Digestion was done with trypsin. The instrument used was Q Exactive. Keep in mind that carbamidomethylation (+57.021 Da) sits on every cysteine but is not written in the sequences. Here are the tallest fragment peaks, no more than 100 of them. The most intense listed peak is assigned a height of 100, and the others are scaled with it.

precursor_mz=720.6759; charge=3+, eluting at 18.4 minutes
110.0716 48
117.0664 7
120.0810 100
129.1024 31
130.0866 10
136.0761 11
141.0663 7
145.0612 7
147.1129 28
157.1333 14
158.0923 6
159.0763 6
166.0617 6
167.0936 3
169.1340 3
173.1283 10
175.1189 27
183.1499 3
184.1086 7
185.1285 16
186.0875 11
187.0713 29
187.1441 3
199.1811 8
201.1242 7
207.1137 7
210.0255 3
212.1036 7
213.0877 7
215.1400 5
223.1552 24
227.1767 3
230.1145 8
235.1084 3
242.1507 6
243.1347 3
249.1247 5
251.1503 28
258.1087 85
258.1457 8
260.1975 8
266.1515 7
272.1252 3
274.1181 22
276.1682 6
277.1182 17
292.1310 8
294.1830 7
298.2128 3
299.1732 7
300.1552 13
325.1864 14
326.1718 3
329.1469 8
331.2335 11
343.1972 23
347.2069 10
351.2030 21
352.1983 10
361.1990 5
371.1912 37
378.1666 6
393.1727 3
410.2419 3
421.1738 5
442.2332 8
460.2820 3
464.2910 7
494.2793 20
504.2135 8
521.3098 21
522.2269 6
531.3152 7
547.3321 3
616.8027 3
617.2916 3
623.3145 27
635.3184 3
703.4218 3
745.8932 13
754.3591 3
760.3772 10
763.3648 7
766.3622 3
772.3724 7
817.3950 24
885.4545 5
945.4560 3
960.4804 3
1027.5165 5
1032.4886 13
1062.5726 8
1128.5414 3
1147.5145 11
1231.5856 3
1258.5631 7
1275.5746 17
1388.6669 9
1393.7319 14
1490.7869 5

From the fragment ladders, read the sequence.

Precursor m/z 720.6759 at 3+ works out to 2159.006 Da neutral mass.

y ions, from the C-terminus, starting at water plus a proton (19.018):
y1 175.1189: +156.1011 = R
y2 276.1682: +101.0493 = T
y3 347.2069: +71.0387 = A
y4 494.2793: +147.0724 = F
y5 623.3145: +129.0352 = E
y6 760.3772: +137.0627 = H
y7 817.3950: +57.0178 = G
y8 945.4560: +128.0610 = Q
y9 1032.4886: +87.0326 = S
y10 1147.5145: +115.0259 = D
y11 1275.5746: +128.0601 = Q
y12 1388.6669: +113.0923 = L/I
Interval from the last y ion to the full peptide (MH+): 771.35 = an unread stretch

For the b series, read from the N-terminus and start from a proton (1.007):
b2 145.0612: +144.0539 = possibly G + S
b3 292.1310: +147.0698 = F
b4 421.1738: +129.0428 = E
b5 522.2269: +101.0531 = T
b6 635.3184: +113.0915 = L/I
b7 772.3724: +137.0540 = H
b8 885.4545: +113.0821 = L/I
b10 1128.5414: +243.0869 = possibly D + Q, or E + N, or G + W

Result: [gap 144.0539]FETLHLQDSQGHEFATR, incomplete where a mass is shown. L = Leu or Ile.

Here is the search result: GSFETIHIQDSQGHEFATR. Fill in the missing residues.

- GS: calculated 144.053, observed 144.0539
The whole peptide comes to 2159.003 Da, against 2159.006 measured.

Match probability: 0.99
Explained peaks: 110.0716 = Imm-H, 117.0664 = a(2), 120.0810 = Imm-F, 145.0612 = b(2), 158.0923 = y(1)-NH3, 175.1189 = y(1), 274.1181 = b(3)-H2O, 276.1682 = y(2), 292.1310 = b(3), 347.2069 = y(3), 352.1983 = internal TIH, 378.1666 = internal FET, 421.1738 = b(4), 494.2793 = y(4), 504.2135 = b(5)-H2O, 522.2269 = b(5), 617.2916 = b(6)-H2O, 623.3145 = y(5), 635.3184 = b(6), 754.3591 = b(7)-H2O, 760.3772 = y(6), 763.3648 = y(13)++, 772.3724 = b(7), 817.3950 = y(7), 885.4545 = b(8), 945.4560 = y(8), 1032.4886 = y(9), 1128.5414 = b(10), 1147.5145 = y(10), 1258.5631 = y(11)-NH3, 1275.5746 = y(11), 1388.6669 = y(12)